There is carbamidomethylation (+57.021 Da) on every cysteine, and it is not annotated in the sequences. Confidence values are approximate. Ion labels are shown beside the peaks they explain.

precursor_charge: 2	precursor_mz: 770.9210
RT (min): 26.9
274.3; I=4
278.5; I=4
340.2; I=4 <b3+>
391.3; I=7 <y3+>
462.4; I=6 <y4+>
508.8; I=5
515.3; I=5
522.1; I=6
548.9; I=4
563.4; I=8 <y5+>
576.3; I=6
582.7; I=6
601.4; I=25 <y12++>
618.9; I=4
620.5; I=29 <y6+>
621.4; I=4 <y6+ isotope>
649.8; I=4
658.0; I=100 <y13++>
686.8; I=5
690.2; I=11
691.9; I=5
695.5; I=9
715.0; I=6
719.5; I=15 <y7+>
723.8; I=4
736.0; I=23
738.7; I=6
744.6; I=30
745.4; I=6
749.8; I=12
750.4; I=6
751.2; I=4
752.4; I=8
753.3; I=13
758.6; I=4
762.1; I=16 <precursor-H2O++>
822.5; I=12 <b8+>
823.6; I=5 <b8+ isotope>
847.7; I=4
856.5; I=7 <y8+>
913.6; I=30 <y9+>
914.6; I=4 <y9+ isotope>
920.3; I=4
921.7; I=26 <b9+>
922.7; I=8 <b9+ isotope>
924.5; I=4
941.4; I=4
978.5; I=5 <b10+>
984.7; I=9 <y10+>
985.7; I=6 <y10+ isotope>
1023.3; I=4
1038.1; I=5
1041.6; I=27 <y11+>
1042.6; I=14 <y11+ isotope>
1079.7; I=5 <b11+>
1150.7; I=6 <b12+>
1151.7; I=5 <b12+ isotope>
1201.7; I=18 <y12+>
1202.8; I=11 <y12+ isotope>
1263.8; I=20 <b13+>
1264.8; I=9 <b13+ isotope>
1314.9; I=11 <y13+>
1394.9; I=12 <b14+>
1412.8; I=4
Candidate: LILCGAGHVGTALMK
Confidence: leaning, 70%
Next best: LLLCGAGHVGTALMK, doubtful, 30%

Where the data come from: Sample origin: Eubacterium limosum. Sample details: strain: ATCC 8486; material: cells; medium: defined medium with 50 mM proline betaine; treatment: growth substrate proline betaine. The digestion used trypsin. The instrument in this experiment was Orbitrap Fusion. Low-resolution MS/MS; allow 0.5 m/z on fragment masses.